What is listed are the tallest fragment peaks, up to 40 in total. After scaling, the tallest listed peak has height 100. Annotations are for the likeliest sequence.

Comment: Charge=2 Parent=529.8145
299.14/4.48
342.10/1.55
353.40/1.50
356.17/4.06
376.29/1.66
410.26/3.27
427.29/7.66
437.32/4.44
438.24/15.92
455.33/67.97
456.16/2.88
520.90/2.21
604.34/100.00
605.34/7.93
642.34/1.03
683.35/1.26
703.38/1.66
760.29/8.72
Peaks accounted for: 376.29 y1 +K(+229.16), 604.34 y3 +PM, 760.29 y5 +GV, 299.14 b3 +NAL, 356.17 b4 +G, 455.33 b5 +V, 683.35 b7 +PM, 438.24 b5-17, 427.29 a5, 520.90 precursor-18(2+), 456.16 b5 iso1, 605.34 y3 iso1
Peptide: NALGVPMK(+229.16) (confidence 99%)
Chemical formula: C44[13C]4H84N11[15N]O12S
Theoretical neutral mass: 1057.6157 Da
Matched intensity: 94%
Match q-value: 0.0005
Precursor neutral mass: 1057.614 Da

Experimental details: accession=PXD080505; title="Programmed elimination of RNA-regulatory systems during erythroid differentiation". Organisms in this study: Homo sapiens and Mus musculus. Sorted reticulocytes lysed in urea, reduced/alkylated, chloroform-methanol precipitated, Trypsin/LysC digested, TMT labeled, pooled, basic pH reversed-phase fractionated (12 fractions), nanoLC on Accucore C18, Orbitrap Lumos/Ascend with FAIMS in SPS-MS3 mode. Proteins were subjected to digestion with trypsin. Fragmentation mode: CID. Fragment m/z values are accurate only to about 0.5.